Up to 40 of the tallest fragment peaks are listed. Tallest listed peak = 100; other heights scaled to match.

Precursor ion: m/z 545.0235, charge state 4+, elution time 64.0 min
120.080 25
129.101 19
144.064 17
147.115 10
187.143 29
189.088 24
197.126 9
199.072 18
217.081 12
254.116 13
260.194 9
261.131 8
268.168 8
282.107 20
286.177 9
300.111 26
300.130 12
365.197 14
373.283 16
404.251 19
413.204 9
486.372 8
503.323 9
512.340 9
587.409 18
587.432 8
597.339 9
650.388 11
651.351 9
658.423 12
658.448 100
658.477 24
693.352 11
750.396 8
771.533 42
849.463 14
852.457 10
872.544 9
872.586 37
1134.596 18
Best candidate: NLHNITGVLM(+15.99)TDSDFVSAVK - 0.90
Monoisotopic mass: 2176.0834 Da
Mass error: -8.5 ppm
Backbone bonds with an ion: 8 of 19
Precursor neutral mass: 2176.065 Da
Stretches of unproven order: N1-H3, N4-G7, L9-D12, S13-D14, S17-V19
Annotation:
- 120.08: F immonium
- 147.12: y_1
- 365.20: b_3
- 404.25: y_4
- 503.32: y_5
- 650.39: y_6
- 750.40: b_7
- 849.46: b_8
- 852.46: y_8

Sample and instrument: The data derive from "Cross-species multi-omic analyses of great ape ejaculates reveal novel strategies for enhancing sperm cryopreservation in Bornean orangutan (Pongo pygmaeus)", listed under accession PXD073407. Species listed for the study: Pan troglodytes and Pongo pygmaeus. Experimental condition: material: sperm cells. The digesting enzyme was trypsin. Spectra from Orbitrap Fusion.